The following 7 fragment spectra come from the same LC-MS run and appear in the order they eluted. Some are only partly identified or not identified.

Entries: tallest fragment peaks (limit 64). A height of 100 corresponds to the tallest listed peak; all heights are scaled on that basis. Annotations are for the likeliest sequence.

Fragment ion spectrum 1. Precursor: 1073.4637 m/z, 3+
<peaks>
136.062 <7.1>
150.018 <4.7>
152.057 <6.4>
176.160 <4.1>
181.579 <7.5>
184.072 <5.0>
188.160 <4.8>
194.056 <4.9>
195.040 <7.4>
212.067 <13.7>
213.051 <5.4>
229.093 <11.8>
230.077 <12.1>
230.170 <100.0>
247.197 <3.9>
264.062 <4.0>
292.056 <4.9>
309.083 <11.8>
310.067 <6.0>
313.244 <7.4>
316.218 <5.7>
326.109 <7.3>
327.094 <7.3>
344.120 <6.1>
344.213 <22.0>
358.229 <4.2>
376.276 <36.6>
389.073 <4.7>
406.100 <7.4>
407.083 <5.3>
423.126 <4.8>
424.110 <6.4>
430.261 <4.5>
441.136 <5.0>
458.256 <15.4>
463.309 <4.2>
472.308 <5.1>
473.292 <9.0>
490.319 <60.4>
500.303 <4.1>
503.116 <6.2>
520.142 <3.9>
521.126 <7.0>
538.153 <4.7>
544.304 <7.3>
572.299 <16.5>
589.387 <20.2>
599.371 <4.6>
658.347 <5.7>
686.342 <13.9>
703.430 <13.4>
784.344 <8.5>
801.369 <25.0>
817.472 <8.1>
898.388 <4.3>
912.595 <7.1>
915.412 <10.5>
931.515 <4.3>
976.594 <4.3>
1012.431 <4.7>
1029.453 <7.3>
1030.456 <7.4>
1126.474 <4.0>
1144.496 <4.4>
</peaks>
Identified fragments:
mz,ion
230.170,tag ion
490.319,y(2)
376.276,y(1)
801.369,b(5)
344.213,b(1)
589.387,y(3)
572.299,b(3)
458.256,b(2)
686.342,b(4)
703.430,y(4)
230.077,ND internal
229.093,NN internal
915.412,b(6)
473.292,y(2)-NH3
784.344,b(5)-NH3
817.472,y(5)
1030.456,b(7) iso1
1029.453,b(7)
544.304,a(3)
344.120,NND internal
316.218,a(1)
658.347,a(4)
472.308,y(2)-H2O
1012.431,b(7)-NH3
430.261,a(2)
931.515,y(6)
898.388,b(6)-NH3
1126.474,b(8)-NH3
Candidate peptides:
#1 (tmt)-NNNNDNNNNDNDNNDNDNNNNVNK(tmt) | 99%
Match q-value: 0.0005 | Order taken from the database: N8-N18

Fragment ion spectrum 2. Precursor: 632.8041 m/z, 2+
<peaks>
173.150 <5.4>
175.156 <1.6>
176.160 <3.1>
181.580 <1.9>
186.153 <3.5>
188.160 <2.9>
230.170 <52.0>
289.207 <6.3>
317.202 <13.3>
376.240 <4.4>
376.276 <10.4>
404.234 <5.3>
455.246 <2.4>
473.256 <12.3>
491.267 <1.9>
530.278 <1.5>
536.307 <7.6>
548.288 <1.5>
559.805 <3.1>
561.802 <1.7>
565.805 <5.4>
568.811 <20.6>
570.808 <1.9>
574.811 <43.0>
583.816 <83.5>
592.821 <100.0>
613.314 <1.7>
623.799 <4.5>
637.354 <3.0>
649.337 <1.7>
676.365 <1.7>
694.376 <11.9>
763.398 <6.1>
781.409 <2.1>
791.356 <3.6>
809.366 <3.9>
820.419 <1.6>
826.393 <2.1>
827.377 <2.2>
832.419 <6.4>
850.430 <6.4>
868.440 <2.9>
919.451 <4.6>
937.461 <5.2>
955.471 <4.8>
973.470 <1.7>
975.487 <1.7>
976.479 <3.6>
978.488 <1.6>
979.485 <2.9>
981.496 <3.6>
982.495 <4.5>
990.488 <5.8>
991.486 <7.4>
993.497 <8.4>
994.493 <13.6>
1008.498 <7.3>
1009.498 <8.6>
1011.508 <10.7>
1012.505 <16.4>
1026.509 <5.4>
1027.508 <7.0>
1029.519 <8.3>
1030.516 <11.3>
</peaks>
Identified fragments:
mz,ion
583.816,parent-H3PO4^2+
230.170,tag ion
317.202,b(1)
473.256,b(3)-H3PO4
694.376,y(4)
376.276,y(1)
536.307,y(2)
850.430,y(6)-H3PO4
289.207,a(1)
763.398,y(5)-H3PO4
404.234,b(2)
623.799,parent-H2O^2+
376.240,a(2)
791.356,b(6)-H3PO4
637.354,y(3)
676.365,y(4)-H2O
530.278,b(4)-H3PO4
Candidate peptides:
#1 (tmt)-SSS(ph)GTC(cam)K(tmt) | 80%
#2 (tmt)-SSSGT(ph)C(cam)K(tmt) | 15%
#3 (tmt)-SS(ph)SGTC(cam)K(tmt) | 5%
Too few site-determining ions to place the modification firmly.

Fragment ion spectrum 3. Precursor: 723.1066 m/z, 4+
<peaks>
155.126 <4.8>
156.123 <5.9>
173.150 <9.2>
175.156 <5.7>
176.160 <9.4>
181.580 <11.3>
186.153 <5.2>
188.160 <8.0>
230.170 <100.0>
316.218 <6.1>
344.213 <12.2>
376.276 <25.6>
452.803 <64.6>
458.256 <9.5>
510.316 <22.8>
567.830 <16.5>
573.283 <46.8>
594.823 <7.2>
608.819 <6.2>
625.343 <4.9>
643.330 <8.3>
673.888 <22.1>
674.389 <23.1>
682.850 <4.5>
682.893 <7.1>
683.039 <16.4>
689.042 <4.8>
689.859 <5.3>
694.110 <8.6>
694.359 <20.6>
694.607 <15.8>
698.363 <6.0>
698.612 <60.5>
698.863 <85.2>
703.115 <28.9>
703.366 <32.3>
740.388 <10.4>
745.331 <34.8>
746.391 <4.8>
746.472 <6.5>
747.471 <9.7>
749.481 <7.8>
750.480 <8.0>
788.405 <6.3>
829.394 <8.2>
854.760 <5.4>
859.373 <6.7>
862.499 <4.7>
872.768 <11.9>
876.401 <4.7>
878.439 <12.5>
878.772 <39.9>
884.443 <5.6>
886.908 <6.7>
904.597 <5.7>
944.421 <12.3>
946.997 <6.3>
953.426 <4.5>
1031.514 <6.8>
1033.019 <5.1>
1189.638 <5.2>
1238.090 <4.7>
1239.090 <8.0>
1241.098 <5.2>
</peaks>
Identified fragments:
mz,ion
230.170,tag ion
698.863,parent-H3PO4^4+ iso1
452.803,y(4)^2+
698.612,parent-H3PO4^4+
573.283,b(3)
745.331,b(5)
376.276,y(1)
510.316,y(5)^2+
567.830,y(6)^2+
944.421,b(13)-H3PO4^2+
344.213,b(1)
458.256,b(2)
643.330,b(8)-H3PO4^2+
829.394,b(11)-H3PO4^2+
859.373,b(6)
886.908,b(12)-H3PO4^2+
788.405,y(10)-H3PO4^2+
608.819,b(7)^2+
316.218,a(1)
904.597,y(4)
689.859,y(8)^2+
625.343,y(7)^2+
Candidate peptides:
#1 (tmt)-NNDGDNK(tmt)S(ph)QEDDDGNK(tmt)K(tmt) | 99%
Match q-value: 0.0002 | Order taken from the database: G4-D5, S8-Q9, G14-K16

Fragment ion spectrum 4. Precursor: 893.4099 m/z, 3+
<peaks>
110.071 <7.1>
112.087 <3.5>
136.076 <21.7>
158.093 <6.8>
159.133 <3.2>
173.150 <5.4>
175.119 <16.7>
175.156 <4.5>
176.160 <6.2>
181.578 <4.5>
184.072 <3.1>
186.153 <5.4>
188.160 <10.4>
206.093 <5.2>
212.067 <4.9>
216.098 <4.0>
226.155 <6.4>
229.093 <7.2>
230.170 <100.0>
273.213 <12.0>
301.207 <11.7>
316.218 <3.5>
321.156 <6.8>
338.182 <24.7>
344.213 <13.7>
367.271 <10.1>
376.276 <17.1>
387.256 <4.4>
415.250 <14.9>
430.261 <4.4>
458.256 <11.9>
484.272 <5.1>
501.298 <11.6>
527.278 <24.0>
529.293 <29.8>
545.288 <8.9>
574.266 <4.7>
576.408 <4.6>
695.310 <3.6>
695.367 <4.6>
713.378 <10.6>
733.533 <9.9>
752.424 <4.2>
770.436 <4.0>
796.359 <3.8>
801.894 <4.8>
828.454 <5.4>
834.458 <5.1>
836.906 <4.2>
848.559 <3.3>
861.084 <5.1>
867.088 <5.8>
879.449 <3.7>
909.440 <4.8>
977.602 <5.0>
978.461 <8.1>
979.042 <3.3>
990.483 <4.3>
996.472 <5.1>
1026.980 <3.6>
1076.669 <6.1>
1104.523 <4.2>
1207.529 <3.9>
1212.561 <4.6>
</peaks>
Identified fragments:
mz,ion
230.170,tag ion
529.293,b(3)
338.182,y(2)
136.076,immonium Y
175.119,y(1)
415.250,b(2)
273.213,a(1)
301.207,b(1)
501.298,a(3)
713.378,b(5)
978.461,y(8)-H3PO4
321.156,y(2)-NH3
158.093,y(1)-NH3
801.894,b(12)^2+
909.440,y(7)
695.367,b(5)-H2O
387.256,a(2)
990.483,b(7)
1104.523,b(8)
1207.529,y(10)-H3PO4
796.359,y(6)
695.310,y(5)
112.087,immonium R-NH3
Candidate peptides:
#1 (tmt)-ANNPSYNNIRNDS(ph)ITNNEYR | 98%
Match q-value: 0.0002 | Order taken from the database: P4-S5, Y6-N7, I9-D12, N16-E18

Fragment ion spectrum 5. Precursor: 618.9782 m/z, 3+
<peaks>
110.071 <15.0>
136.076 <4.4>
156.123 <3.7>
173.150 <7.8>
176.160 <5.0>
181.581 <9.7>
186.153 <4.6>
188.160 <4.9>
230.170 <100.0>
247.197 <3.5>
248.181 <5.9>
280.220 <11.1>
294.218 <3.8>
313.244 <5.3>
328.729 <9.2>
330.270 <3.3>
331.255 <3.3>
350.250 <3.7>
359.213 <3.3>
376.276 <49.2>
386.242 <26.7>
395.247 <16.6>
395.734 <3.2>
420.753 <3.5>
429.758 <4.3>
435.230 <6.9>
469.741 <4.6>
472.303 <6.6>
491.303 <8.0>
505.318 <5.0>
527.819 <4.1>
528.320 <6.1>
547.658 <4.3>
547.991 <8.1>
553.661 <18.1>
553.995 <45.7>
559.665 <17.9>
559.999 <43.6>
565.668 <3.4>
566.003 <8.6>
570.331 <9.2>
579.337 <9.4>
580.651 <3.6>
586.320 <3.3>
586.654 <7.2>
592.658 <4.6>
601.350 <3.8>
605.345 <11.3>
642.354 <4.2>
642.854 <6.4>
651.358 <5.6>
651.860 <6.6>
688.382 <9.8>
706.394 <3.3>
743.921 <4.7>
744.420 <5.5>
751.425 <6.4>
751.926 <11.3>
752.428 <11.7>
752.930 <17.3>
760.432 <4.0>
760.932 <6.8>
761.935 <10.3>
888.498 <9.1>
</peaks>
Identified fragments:
mz,ion
230.170,tag ion
376.276,y(1)
386.242,b(3)-H3PO4^2+
605.345,y(3)
688.382,y(4)-H2O
328.729,b(2)-H3PO4^2+
888.498,y(6)-H3PO4
491.303,y(2)
435.230,b(3)^2+
469.741,b(4)-H3PO4^2+
294.218,b(1)^2+
706.394,y(4)
586.320,parent-H3PO4^3+
Candidate peptides:
#1 (tmt)-K(tmt)S(ph)DS(ph)LTNDK(tmt) | 75%
#2 (tmt)-K(tmt)S(ph)DSLT(ph)NDK(tmt) | 20%
Too few site-determining ions to place the modification firmly.

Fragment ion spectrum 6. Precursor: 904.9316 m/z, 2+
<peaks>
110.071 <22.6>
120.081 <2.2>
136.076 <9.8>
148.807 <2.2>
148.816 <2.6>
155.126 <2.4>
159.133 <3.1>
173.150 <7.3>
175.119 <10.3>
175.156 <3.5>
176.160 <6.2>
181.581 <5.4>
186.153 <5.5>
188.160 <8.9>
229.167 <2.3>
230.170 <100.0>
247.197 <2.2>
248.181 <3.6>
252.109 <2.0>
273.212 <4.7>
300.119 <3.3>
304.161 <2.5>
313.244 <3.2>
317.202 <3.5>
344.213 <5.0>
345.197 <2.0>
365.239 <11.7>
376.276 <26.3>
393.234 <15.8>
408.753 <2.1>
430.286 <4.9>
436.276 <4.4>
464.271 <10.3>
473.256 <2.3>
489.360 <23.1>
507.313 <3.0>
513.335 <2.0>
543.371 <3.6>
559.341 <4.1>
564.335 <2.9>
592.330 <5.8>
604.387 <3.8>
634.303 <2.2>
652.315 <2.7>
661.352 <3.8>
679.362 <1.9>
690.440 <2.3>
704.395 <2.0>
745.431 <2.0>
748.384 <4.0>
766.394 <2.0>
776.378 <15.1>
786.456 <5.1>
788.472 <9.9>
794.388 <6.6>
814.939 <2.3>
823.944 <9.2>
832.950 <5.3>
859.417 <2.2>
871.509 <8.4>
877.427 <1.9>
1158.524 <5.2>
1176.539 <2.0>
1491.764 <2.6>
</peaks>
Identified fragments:
mz,ion
230.170,tag ion
376.276,y(1)
489.360,y(2)
393.234,b(1)
776.378,b(5)-H2O
365.239,a(1)
464.271,b(2)
136.076,immonium Y
794.388,b(5)
592.330,b(3)
436.276,a(2)
661.352,b(4)-H2O
604.387,y(3)
564.335,a(3)
766.394,a(5)
877.427,b(6)-CH4SO
679.362,b(4)
Candidate peptides:
#1 (tmt)-YAQSDM(ox)PS(ph)DIK(tmt) | 60%
#2 (tmt)-YAQS(ph)DM(ox)PSDIK(tmt) | 35%
Too few site-determining ions to place the modification firmly.

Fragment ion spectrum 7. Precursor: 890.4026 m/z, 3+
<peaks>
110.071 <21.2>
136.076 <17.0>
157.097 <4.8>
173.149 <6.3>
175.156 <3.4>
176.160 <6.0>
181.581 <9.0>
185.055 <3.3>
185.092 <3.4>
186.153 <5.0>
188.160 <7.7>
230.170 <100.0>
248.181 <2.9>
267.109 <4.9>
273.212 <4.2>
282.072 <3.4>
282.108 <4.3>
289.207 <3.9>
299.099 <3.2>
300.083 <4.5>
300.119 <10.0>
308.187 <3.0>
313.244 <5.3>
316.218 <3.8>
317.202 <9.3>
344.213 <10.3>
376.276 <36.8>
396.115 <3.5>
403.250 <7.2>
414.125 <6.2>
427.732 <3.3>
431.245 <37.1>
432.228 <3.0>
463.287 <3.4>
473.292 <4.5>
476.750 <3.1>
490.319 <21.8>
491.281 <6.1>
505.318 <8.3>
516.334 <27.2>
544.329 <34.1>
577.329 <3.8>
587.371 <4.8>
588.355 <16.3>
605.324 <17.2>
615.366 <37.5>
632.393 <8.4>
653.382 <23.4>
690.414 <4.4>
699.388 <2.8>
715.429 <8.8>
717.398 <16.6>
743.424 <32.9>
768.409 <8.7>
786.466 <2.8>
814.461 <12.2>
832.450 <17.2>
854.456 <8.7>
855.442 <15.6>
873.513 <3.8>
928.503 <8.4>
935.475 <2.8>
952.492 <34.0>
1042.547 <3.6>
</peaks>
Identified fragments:
mz,ion
230.170,tag ion
615.366,b(4)
431.245,b(2)
376.276,y(1)
544.329,b(3)
952.492,y(6)
743.424,b(5)
516.334,a(3)
653.382,y(3)
490.319,y(2)
136.076,immonium Y
855.442,y(5)
814.461,b(6)
300.119,PSD internal
317.202,b(1)
715.429,a(5)
768.409,y(4)
928.503,b(7)
403.250,a(2)
587.371,a(4)
157.097,PS-CO internal
473.292,y(2)-NH3
282.108,PSD-H2O internal
289.207,a(1)
1042.547,b(8)
185.092,PS internal
476.750,y(6)^2+
935.475,y(6)-NH3
786.466,a(6)
Candidate peptides:
#1 (tmt)-SNIAQANNS(ph)DDNYPSDYNK(tmt) as its M+1 isotope | 90%
Order taken from the database: S9-Y13

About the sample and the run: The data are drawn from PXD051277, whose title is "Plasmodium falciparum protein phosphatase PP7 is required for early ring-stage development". Sample origin: Plasmodium falciparum 3D7. Sample details: strain: 3D7 DiCre PP7-HA:loxP; material: schizonts (saponin-lysed parasite pellet); medium: RPMI 1640 with Albumax II in human erythrocytes; extract: SMOAC phosphopeptide enrichment, basic reversed-phase fractionation; tmt channels: vehicle (DMSO) vs rapamycin-induced PP7 disruption, 5 each; fraction: fraction 4. The digestion used trypsin. The measurements used Orbitrap Eclipse as the mass spectrometer and HCD for fragmentation.